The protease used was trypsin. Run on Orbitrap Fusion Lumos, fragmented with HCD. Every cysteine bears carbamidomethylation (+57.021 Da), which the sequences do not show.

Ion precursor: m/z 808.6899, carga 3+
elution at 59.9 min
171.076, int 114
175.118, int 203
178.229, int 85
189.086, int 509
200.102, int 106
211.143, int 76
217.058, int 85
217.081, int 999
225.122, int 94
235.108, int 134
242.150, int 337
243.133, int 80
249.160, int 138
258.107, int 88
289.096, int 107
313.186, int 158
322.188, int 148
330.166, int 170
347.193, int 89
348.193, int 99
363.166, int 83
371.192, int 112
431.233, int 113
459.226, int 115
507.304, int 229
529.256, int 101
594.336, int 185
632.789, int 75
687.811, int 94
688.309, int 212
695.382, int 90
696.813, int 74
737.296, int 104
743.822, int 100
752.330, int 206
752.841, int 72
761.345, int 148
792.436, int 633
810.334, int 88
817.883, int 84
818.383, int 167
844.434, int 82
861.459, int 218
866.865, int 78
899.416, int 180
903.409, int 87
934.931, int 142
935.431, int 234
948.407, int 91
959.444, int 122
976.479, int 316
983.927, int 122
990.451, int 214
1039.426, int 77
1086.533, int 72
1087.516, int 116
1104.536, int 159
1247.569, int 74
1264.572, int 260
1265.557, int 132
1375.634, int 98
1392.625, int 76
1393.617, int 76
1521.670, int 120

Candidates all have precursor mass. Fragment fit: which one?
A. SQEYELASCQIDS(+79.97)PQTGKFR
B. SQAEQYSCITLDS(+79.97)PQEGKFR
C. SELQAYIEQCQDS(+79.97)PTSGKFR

Pick C, SELQAYIEQCQDS(+79.97)PTSGKFR.

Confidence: confident
Peak assignments: b2+ at 217.081; y7+ at 792.436; a2+ at 189.086; internal LQ at 242.150; y9-H3PO4+ at 976.479; y11-H3PO4+ at 1264.572; y16-H3PO4++ 13C at 935.431; y4+ at 507.304; y8-H3PO4+ at 861.459; y1+ at 175.118; y5+ at 594.336; y15-H3PO4++ at 899.416; b3+ at 330.166; y10-H3PO4+ at 1104.536; internal LQA at 313.186; y2+ at 322.188; y13-H3PO4++ at 761.345; y16-H3PO4++ at 934.931; internal AY at 235.108; y8+ at 959.444; y16++ at 983.927; y13-H3PO4+ at 1521.670; y8-H3PO4++ at 431.233; internal ELQ at 371.192; internal QC at 289.096; internal QA at 200.102; y12-NH3++ at 737.296; b5+ at 529.256; y6++ at 348.193; internal EL-H2O at 225.122; y15++ at 948.407; y6+ at 695.382; internal EQ at 258.107; y13++ at 810.334; y14-H3PO4++ at 817.883; internal QAY at 363.166; internal EL at 243.133; y14++ at 866.865; y17-NH3++ at 1039.426; y12-H3PO4+ 13C at 1393.617; y12-H3PO4+ at 1392.625; y11-H3PO4++ at 632.789; y12-H3PO4++ at 696.813